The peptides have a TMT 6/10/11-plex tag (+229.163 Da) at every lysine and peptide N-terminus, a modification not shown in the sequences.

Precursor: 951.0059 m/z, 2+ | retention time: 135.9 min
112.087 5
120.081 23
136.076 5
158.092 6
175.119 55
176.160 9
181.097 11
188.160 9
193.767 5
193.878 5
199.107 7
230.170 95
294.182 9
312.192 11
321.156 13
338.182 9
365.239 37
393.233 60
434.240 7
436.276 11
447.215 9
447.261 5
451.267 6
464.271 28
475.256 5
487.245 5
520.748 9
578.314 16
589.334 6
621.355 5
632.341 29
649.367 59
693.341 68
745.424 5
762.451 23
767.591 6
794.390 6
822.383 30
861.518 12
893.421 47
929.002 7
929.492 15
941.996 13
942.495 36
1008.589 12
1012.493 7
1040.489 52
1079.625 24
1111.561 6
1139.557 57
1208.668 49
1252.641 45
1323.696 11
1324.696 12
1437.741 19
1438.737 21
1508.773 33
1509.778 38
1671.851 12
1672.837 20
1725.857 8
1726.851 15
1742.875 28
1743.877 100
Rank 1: YANDEAFVIPTLYR, confident
Modifications: only the fixed ones; Elemental formula: C86[13C]4H134N19[15N]O25; Share of listed intensity explained: 80%; Cleavages seen: 12 of 13; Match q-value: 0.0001; Precursor neutral mass: 1899.997 Da; Order not fixed by the main ion series: P10-T11
Peaks accounted for: y1+ = 175.12; y2+ = 338.18; y3+ = 451.27; y5+ = 649.37; y6+ = 762.45; y7+ = 861.52; y8+ = 1008.59; y9+ = 1079.63; y10+ = 1208.67; y11+ = 1323.70; y12+ = 1437.74; y13+ = 1508.77; b1+ = 393.23; b2+ = 464.27; b3+ = 578.31; b4+ = 693.34; b5+ = 822.38; b6+ = 893.42; b7+ = 1040.49; b8+ = 1139.56; b9+ = 1252.64; y1-NH3+ = 158.09; y2-NH3+ = 321.16; y3-NH3+ = 434.24; y5-NH3+ = 632.34; y6-NH3+ = 745.42; a1+ = 365.24; a2+ = 436.28; a5+ = 794.39; a7+ = 1012.49; a8+ = 1111.56; precursor-H2O++ = 942.00; precursor-NH3++ = 942.50; PT-H2O internal = 181.10; PT internal = 199.11; IPT-H2O internal = 294.18; IPT internal = 312.19; PTLY internal = 475.26; R-NH3 immonium = 112.09; F immonium = 120.08; Y immonium = 136.08; intact tag = 230.17; y11+ 13C = 1324.70; y12+ 13C = 1438.74; y13+ 13C = 1509.78

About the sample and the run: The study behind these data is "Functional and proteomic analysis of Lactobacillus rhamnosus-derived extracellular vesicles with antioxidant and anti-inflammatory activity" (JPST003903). The sample was sourced from Lacticaseibacillus rhamnosus. Recorded for this sample: strain: BS-Pro-8 (KCTC 15876BP); material: bacterial vesicles (extracellular vesicles and cell-derived vesicles, pooled); method: TMT 6-plex, nano-LC C18, Orbitrap Exploris 480; tmt channels: extracellular vesicles and cell-derived vesicles. The protein sample was treated with trypsin for digestion. Tandem mass spectra were obtained by HCD.